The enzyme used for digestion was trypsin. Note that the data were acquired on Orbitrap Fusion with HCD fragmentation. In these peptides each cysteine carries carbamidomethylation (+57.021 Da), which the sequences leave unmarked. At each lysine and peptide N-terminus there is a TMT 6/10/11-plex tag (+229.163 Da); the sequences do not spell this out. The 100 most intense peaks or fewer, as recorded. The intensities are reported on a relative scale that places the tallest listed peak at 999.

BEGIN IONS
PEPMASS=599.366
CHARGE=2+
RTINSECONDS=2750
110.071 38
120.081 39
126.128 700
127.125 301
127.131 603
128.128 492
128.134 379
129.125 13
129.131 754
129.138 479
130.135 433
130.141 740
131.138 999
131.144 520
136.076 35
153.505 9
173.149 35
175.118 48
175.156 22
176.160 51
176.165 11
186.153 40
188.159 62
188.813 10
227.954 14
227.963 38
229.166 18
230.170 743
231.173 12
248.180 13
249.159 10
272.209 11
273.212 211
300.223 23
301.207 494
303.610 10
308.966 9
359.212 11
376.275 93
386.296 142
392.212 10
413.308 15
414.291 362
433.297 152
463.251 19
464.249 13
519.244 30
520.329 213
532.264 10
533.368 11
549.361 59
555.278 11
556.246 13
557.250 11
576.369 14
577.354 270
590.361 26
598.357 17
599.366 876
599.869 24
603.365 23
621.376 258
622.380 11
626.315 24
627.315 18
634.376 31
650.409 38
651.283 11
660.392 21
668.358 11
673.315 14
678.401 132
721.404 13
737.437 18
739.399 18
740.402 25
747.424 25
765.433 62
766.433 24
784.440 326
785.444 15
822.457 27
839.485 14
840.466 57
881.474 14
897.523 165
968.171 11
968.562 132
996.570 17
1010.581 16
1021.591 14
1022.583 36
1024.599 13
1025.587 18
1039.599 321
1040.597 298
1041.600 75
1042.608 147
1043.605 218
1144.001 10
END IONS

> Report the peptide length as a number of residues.
Residue count: 7.

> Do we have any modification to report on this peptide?
No, none to report.

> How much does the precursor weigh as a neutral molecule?
1196.717 Da, the result of (m/z minus 1.00728) times 2.

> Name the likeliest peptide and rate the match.
AIYTSGK
Est. probability: 0.99

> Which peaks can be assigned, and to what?
126.128 reporter
127.125 reporter
127.131 reporter
128.128 reporter
128.134 reporter
129.125 reporter
129.131 reporter
129.138 reporter
130.135 reporter
130.141 reporter
131.138 reporter
131.144 reporter
136.076 imm(Y)
230.170 tag ion
231.173 tag ion M+1
273.212 a1
301.207 b1
376.275 y1
386.296 a2
414.291 b2
433.297 y2
520.329 y3
549.361 a3
577.354 b3
590.361 precursor-H2O^2
599.366 precursor^2
599.869 precursor^2 M+1
603.365 y4-H2O
621.376 y4
622.380 y4 M+1
650.409 a4
660.392 b4-H2O
678.401 b4
737.437 a5
747.424 b5-H2O
765.433 b5
766.433 b5 M+1
784.440 y5
785.444 y5 M+1
822.457 b6
897.523 y6

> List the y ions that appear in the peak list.
y1, y2, y3, y4, y5 and y6.

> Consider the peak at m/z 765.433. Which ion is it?
For m/z 765.433, the assignment is b5: the first 5 residues (AIYTS), charge 1+.